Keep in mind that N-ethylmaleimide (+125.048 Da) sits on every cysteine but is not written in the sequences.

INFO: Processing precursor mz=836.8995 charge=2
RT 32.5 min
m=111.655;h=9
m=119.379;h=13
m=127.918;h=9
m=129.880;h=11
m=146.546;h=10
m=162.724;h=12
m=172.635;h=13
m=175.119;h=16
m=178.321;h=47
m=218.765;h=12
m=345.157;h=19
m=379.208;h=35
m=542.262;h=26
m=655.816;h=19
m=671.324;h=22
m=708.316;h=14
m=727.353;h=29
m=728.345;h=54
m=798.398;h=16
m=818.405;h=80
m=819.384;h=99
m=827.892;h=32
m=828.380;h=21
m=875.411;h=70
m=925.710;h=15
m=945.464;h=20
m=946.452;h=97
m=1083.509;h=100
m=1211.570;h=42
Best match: FSQVQHAFGGPGGGGGGR
ID confidence: 90%
Modifications: none | Formula: C72H105N25O22 | Calculated mass: 1671.7866 Da | Mass error: -1.3 ppm | Intensity explained: 61% | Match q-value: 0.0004 | Observed mass: 1671.784 Da
Assignments: 175.119 y1; 345.157 b3-H2O; 542.262 y13 2+; 655.816 y15 2+; 671.324 y9; 727.353 b6; 728.345 y10; 798.398 b7; 827.892 precursor-H2O 2+; 828.380 precursor-NH3 2+; 875.411 y11; 945.464 b8; 946.452 y12; 1083.509 y13; 1211.570 y14

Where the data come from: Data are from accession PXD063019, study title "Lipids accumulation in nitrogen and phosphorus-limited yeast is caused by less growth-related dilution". Species in the dataset: Yarrowia lipolytica and Rhodotorula toruloides. Sample details: strain: IFO0880; material: cells; method: label-free data-dependent acquisition, Orbitrap Fusion Lumos. Enzymatic digestion was performed using trypsin. Fragmentation type: HCD.